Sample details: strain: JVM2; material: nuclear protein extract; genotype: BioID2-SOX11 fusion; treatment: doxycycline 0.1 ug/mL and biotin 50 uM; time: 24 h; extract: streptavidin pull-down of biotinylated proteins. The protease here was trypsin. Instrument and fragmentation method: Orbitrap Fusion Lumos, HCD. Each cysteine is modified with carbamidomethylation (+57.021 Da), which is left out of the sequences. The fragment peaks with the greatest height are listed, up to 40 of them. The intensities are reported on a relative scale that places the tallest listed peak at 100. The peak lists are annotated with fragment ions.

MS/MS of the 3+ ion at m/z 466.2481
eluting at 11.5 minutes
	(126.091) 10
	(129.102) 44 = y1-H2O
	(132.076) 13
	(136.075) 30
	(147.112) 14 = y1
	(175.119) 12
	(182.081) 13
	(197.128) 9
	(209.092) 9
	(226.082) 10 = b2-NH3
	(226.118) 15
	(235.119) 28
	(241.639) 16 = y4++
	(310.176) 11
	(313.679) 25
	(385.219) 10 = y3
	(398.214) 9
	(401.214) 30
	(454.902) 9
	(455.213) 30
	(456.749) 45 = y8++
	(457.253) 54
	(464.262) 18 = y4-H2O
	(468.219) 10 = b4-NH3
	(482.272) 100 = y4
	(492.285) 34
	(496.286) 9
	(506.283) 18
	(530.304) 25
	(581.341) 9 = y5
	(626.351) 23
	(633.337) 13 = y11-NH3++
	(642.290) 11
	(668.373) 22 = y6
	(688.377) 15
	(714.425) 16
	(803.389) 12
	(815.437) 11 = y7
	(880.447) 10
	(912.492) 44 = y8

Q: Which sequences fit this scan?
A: NQNKPFSVPHTK [0.99]

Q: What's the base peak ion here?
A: mz=482.272; ion=y4; description=the last 4 residues (PHTK), charge 1+

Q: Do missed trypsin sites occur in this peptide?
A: No missed cleavages.

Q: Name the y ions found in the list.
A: y1, y3, y4, y5, y6, y7 and y8.

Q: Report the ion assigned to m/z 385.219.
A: The signal at m/z 385.219 is annotated y3: the last 3 residues (HTK), charge 1+.